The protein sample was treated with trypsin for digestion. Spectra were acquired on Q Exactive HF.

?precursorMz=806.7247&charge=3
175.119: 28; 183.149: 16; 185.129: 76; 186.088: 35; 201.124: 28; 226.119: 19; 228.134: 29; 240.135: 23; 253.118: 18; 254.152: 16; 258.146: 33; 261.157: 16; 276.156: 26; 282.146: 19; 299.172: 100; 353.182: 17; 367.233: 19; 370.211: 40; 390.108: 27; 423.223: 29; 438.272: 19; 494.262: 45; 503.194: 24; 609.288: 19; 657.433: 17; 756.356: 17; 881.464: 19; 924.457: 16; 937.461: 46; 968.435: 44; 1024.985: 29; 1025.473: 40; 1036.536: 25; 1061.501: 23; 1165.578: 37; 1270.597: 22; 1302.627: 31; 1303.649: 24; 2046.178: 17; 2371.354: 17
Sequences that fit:
1. ALNALC(cam)NDLMHEVGSALDAFEK - firm, 99%
Modifications: carbamidomethylation on C6
Molecular formula: C103H164N28O35S2
Error: +6.9 ppm
Residues the ladder does not order: A1-L2, C6-M10, G14-L17, E21-K22
Labelled peaks:
185.129 b(2)
186.088 internal NA
228.134 internal LN
258.146 y(2)-H2O
276.156 y(2)
282.146 b(3)-NH3
299.172 b(3)
353.182 b(4)-NH3
370.211 b(4)
390.108 internal C(cam)ND
423.223 y(3)
494.262 y(4)
503.194 internal LC(cam)ND
609.288 y(5)
937.461 y(9)
968.435 y(17) 2+
1024.985 y(18) 2+
1036.536 y(10)
1165.578 y(11)
1302.627 y(12)